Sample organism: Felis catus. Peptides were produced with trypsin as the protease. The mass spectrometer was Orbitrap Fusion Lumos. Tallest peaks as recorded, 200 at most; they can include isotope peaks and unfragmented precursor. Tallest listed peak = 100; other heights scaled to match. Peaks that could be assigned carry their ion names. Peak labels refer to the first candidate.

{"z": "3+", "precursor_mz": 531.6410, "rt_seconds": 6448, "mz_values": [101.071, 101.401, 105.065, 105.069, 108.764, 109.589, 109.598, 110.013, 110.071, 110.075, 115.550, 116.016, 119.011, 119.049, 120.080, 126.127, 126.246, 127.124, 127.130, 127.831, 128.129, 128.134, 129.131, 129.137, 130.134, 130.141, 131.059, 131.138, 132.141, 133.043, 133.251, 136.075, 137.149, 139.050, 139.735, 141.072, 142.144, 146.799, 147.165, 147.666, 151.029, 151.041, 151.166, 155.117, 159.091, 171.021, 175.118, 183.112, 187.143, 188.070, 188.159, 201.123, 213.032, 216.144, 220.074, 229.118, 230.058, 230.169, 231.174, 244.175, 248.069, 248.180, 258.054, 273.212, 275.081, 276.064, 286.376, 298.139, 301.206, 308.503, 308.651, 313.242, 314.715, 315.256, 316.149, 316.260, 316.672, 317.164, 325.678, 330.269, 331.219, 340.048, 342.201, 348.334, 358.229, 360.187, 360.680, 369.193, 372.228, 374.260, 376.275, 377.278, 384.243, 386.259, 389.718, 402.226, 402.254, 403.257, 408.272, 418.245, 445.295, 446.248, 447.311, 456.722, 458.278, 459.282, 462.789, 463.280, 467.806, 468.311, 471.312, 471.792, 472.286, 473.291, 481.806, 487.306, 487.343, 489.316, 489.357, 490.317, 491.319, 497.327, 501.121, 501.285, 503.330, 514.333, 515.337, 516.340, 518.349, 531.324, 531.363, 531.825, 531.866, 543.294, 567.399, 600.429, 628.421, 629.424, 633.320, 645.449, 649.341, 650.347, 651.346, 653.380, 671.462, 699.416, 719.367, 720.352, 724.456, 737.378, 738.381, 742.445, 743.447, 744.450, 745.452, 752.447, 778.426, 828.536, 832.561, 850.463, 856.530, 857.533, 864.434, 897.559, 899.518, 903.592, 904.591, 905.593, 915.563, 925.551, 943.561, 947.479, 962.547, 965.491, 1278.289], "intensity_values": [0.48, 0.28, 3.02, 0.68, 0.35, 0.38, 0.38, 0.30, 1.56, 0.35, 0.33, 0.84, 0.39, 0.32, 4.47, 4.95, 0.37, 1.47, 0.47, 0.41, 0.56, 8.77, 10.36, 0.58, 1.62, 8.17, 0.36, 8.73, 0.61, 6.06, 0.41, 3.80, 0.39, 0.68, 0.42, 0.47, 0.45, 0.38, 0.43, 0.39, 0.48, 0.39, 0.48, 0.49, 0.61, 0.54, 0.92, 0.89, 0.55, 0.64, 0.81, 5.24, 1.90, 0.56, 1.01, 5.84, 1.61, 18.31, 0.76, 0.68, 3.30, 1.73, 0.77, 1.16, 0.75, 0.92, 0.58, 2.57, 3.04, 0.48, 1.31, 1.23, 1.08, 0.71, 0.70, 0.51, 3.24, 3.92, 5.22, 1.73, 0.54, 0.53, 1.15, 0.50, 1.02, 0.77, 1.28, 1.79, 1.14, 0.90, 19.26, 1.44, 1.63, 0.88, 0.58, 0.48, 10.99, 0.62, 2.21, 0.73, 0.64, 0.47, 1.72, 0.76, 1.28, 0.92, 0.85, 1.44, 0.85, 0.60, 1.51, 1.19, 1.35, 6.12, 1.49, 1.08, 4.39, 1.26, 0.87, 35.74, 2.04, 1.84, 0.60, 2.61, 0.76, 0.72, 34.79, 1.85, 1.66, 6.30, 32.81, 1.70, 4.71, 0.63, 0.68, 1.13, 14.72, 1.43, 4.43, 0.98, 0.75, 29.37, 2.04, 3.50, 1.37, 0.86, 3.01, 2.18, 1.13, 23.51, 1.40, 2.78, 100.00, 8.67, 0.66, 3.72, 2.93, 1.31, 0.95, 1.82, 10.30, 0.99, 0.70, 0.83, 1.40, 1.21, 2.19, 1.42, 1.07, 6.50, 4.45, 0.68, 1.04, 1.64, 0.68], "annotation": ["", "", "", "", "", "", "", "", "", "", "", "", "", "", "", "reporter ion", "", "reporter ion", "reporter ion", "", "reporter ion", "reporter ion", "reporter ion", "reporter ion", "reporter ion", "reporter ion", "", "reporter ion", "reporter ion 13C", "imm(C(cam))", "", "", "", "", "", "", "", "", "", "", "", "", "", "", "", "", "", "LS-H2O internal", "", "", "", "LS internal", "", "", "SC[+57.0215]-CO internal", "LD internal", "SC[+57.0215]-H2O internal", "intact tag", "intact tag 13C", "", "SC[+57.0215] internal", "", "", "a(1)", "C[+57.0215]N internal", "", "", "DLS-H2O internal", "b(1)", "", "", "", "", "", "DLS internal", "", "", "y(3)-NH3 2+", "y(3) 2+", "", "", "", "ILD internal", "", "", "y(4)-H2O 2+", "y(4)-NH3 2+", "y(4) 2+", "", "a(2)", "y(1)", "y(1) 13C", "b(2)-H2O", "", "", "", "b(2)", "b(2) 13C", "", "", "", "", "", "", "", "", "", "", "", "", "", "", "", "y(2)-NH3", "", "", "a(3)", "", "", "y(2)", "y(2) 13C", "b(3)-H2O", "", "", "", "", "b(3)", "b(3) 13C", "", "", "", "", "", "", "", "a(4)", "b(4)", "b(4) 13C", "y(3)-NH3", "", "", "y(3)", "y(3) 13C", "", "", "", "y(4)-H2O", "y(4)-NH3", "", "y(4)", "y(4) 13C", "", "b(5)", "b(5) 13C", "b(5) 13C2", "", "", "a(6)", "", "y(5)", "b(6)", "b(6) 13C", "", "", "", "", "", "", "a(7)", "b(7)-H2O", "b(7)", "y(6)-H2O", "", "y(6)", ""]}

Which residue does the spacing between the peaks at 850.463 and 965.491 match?
Peak-to-peak difference 115.028; matches aspartate (D), residue mass 115.027.

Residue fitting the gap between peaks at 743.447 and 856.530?
The gap equals 113.083 and corresponds to leucine or isoleucine (L/I), which has a residue mass of 113.084.

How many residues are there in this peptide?
10 residues.

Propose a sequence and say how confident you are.
[+229.1629]-ATILDLSC[+57.0215]NK[+229.1629] (0.99)

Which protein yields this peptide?
Leucine rich repeat containing 59 (LRRC59, A0ABI8ADK7), residues 41 to 50.

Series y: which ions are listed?
y1, y2, y3, y4, y5 and y6.